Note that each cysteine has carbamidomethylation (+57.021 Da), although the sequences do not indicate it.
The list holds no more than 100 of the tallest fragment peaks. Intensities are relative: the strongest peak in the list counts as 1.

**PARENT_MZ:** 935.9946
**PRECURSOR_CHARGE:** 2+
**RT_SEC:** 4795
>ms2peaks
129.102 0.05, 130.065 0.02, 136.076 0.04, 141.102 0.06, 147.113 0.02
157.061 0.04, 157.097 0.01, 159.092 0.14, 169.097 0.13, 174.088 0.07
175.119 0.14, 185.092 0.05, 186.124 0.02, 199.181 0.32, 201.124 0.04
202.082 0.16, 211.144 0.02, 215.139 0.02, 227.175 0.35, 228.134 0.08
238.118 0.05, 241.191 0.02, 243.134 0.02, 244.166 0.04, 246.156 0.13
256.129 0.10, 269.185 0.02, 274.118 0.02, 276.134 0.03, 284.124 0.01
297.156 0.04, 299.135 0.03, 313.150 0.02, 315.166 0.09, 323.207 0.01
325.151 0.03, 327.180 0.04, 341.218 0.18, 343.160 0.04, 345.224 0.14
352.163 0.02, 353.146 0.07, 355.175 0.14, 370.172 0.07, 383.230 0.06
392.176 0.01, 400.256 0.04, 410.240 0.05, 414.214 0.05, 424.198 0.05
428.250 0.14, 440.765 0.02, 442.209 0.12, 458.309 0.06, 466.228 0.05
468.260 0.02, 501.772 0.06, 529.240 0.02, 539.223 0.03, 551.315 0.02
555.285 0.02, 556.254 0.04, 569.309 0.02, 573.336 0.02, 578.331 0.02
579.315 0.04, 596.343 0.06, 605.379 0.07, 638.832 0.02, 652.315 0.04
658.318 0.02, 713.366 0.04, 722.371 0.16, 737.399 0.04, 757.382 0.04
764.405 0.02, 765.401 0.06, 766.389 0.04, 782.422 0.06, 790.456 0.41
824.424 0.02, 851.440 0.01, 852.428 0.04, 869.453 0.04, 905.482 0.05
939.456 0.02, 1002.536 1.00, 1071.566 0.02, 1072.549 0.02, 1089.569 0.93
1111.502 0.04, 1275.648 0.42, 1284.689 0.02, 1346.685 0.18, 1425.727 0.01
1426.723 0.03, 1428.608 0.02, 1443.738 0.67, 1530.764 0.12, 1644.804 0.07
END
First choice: LLNSPAWSPDGQFIVAR
Probability: 0.99
PTMs: none | Formula: C86H131N23O24 | Calculated mass: 1869.9737 Da | Precursor error: +0.5 ppm | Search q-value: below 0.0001 | From protein: WD40-like repeat/amidohydrolase domain protein (MXAN_0075, Q1DG65) | Position in protein: 104-120 | Protein's organism: Myxococcus xanthus | Order not fixed by the main ion series: G11-Q12
Annotation:
1002.54,y9
1089.57,y10
1443.74,y13
1275.65,y11
790.46,y7
227.18,b2
199.18,a2
1346.69,y12
341.22,b3
202.08,NS internal
722.37,y13 2+
428.25,b4
159.09,imm. W
355.18,PAW internal
175.12,y1
345.22,y3
246.16,y2
169.10,PA internal
1530.76,y14
442.21,SPAW internal
256.13,SPA internal
315.17,LNS internal
228.13,LN internal
1644.80,y15
605.38,y5
174.09,NS-CO internal
370.17,NSPA internal
141.10,PA-CO internal
501.77,y9 2+
782.42,b7
596.34,b6
458.31,y4
905.48,y8
238.12,SPA-H2O internal
185.09,SP internal
410.24,b4-H2O
713.37,y13-H2O 2+
579.32,b6-NH3
852.43,b8-NH3
757.38,y14-NH3 2+
869.45,b8
297.16,LNS-H2O internal
400.26,a4
299.14,NSP internal
276.13,QF internal
1426.72,y13-NH3
764.41,b7-H2O
1072.55,y10-NH3
1071.57,y10-H2O
578.33,b6-H2O
274.12,WS internal
658.32,PDGQFI internal
323.21,b3-H2O
1425.73,y13-H2O
157.10,SP-CO internal
851.44,b8-H2O

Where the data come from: Origin (species): Myxococcus xanthus DK 1622. Sample conditions: strain: DK1622 derivative. The sample was digested using trypsin. MS instrument: Q Exactive.